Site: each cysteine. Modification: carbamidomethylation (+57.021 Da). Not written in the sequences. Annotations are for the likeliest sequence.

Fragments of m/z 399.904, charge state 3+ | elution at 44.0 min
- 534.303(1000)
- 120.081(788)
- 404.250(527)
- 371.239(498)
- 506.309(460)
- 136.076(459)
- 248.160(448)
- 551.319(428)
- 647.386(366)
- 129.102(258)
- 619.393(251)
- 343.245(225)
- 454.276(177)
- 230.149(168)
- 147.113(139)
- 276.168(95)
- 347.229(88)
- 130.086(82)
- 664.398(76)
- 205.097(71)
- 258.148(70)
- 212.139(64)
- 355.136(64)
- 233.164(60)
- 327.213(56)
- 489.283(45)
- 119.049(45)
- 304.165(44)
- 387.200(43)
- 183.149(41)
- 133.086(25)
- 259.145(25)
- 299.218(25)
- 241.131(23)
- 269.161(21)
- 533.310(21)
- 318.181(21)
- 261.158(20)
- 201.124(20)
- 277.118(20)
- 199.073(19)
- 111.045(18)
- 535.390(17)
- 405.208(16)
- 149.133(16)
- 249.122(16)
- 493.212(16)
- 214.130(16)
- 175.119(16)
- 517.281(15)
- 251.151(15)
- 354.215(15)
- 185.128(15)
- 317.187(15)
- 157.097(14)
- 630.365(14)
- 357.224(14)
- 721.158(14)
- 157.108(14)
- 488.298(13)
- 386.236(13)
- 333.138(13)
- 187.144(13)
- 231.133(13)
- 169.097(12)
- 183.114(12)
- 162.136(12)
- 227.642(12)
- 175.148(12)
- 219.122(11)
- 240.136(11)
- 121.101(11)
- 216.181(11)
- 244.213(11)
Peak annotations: y1+ +K = 147.113, y2+ +T = 248.160, y3+ +V = 347.229, y4+ +G = 404.250, y5+ +F = 551.319, y6+ +L = 664.398, b3+ +RTL = 371.239, b4+ +Y = 534.303, b5+ +L = 647.386, y1-H2O+ = 129.102, y1-NH3+ = 130.086, y2-H2O+ = 230.149, y2-NH3+ = 231.133, y4-H2O+ = 386.236, y5-H2O+ = 533.310, b2-NH3+ = 241.131, b3-NH3+ = 354.215, b4-NH3+ = 517.281, b4-NH3++ = 259.145, b5-NH3+ = 630.365, a3+ = 343.245, a4+ = 506.309, a5+ = 619.393, int(GV) = 157.097, int(VT-H2O) = 183.114, int(VT) = 201.124, int(FG) = 205.097, int(LF-CO) = 233.164, int(LF) = 261.158, int(FGV) = 304.165, int(LFG) = 318.181, F immonium = 120.081, Y immonium = 136.076
Top hit: RTLYLFGVTK
Estimated probability: 0.99
Other candidates: none close
Calculated monoisotopic mass: 1196.6917 Da
Matched intensity: 85%
Bond coverage: 7 of 9
Neutral mass: 1196.690 Da

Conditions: The sample is from Homo sapiens. The method of fragmentation was HCD.